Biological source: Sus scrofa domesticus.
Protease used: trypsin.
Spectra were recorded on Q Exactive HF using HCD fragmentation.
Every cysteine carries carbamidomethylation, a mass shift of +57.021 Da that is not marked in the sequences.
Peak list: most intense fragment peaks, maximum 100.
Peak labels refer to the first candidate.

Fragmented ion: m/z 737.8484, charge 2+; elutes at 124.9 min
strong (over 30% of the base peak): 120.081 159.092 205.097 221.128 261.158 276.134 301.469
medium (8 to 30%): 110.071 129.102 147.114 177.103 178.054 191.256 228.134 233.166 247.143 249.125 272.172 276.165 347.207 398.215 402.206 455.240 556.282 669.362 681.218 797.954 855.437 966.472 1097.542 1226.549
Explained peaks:
ion	m/z
y2 +TR	276.165
y8	966.472
y9 +M	1097.542
y10 +E	1226.549
b2 +TF	249.125
a2	221.128
imm F	120.081
Proposed sequence: TFEMSEFIVDTR [good, 90%]
Modified residues: none
Theoretical neutral mass: 1473.6810 Da
Precursor error: +0.9 ppm
Intensity explained: 26%
Observed mass: 1473.682 Da